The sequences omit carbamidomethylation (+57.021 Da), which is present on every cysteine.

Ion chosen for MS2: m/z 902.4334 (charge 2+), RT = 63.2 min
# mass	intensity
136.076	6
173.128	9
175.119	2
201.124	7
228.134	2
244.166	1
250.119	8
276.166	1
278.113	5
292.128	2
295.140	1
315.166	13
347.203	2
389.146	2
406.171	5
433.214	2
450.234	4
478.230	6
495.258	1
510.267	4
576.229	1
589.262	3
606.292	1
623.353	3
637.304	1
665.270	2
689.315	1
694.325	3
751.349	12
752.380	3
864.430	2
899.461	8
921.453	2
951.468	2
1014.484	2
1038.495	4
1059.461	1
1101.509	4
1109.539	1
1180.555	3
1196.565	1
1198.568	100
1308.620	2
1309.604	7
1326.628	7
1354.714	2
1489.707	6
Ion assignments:
m/z 136.08: imm(Y)
m/z 173.13: a2
m/z 175.12: y1
m/z 201.12: b2
m/z 228.13: int(LN)
m/z 250.12: int(NY-28)
m/z 276.17: y2
m/z 278.11: int(NY)
m/z 292.13: int(YQ)
m/z 315.17: b3
m/z 347.20: y3
m/z 406.17: int(NYQ)
m/z 450.23: y7(2+)
m/z 478.23: b4
m/z 510.27: y4
m/z 576.23: int(PSDFE)
m/z 589.26: b5-17
m/z 606.29: b5
m/z 623.35: y5
m/z 689.32: int(PSDFEI)
m/z 752.38: y6
m/z 899.46: y7
m/z 1014.48: y8
m/z 1101.51: y9
m/z 1180.56: y10-18
m/z 1198.57: y10
m/z 1308.62: y11-18
m/z 1309.60: y11-17
m/z 1326.63: y11
m/z 1489.71: y12
First choice: SLNYQPSDFEIYATR, near certain, 99%
Modified residues: none
Molecular formula: C81H118N20O27
Calculated monoisotopic mass: 1802.8475 Da
Error: +2.6 ppm
Share of listed intensity explained: 85%
Bonds covered: 13 of 14
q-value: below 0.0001
Source protein: Uncharacterized protein (SMACR_03593, A0A8S9A2F0)
Protein's organism: Sordaria macrospora
Residues the ladder does not order: S1-L2
Another precursor seems to contribute: GGGGSFGYSYGGGSGGGFSASSLGGGFGGGSR, 3+, precursor 902.39. Ions: y5 433.21, y7 637.30, y8 694.33, y9 751.35, y10 864.43, y11 951.47, y12 1038.50, y13 1109.54, y14 1196.57

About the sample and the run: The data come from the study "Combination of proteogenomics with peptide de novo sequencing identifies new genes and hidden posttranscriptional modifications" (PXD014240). Taxon: Sordaria macrospora. The sample: strain: R19027 (wild type); genotype: wild type; genome: PRJNA391581; material: mycelium; time: 7 days; medium: BMM liquid medium; method: trypsin digestion, pH 8. Peptides were generated by digestion with trypsin.